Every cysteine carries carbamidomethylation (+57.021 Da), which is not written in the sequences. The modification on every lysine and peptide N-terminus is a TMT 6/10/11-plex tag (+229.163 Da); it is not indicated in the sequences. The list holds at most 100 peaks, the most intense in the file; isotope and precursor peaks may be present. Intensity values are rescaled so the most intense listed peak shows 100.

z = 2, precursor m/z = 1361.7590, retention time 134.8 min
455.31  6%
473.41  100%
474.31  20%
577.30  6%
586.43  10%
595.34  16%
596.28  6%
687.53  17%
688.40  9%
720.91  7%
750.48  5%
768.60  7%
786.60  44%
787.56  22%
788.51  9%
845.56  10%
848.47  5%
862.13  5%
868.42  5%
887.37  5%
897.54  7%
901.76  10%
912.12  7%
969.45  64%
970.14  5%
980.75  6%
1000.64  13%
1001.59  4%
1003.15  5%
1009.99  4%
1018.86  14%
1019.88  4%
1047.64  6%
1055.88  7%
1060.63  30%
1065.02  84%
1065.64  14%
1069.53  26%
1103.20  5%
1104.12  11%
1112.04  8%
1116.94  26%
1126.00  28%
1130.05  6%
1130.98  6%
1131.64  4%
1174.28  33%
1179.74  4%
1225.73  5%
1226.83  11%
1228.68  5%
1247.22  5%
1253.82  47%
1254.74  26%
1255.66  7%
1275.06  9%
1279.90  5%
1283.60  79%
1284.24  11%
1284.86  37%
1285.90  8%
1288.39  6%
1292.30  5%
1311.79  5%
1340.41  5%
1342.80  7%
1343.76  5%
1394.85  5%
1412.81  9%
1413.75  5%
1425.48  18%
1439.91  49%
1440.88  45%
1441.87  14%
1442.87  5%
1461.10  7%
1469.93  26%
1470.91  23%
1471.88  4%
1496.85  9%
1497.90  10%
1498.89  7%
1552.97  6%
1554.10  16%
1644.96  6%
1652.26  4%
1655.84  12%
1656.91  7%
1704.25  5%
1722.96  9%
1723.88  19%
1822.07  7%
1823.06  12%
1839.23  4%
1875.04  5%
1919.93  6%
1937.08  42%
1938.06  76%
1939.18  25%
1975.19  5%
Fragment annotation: 473.41 y2 +PK, 586.43 y3 +L, 687.53 y4 +T, 786.60 y5 +V, 901.76 y6 +D, 1000.64 y7 +V, 1226.83 y9 +PE, 1412.81 y11 +EG, 1469.93 y12 +G, 1065.02 y16^2, 595.34 b3 +FSM, 1253.82 b7, 1439.91 b9 +GE, 1496.85 b10 +G, 1722.96 b12 +PE, 1822.07 b13 +V, 1937.08 b14 +D, 1018.86 b15^2 +V, 455.31 y2-H2O, 768.60 y5-H2O, 1394.85 y11-H2O, 577.30 b3-H2O, 1225.73 a7, 474.31 y2+i, 596.28 b3+i, 688.40 y4+i, 787.56 y5+i, 1001.59 y7+i, 1254.74 b7+i, 1413.75 y11+i, 1440.88 b9+i, 1470.91 y12+i, 1497.90 b10+i
Candidate sequences:
- FSMPGFKGEGPEVDVTLPK (0.99)
Mods: only the fixed ones; Calculated monoisotopic mass: 2721.5020 Da; Error: +0.5 ppm; Matched intensity: 46%; Bond coverage: 11 of 18; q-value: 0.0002; Observed mass: 2721.503 Da

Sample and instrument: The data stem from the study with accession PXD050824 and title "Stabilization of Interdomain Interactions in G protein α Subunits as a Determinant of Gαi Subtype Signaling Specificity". The sample comes from Homo sapiens. Proteins were digested with trypsin. Acquisition details: instrument Orbitrap Fusion, fragmentation CID. Fragments were measured at unit resolution, so match them within 0.5 m/z.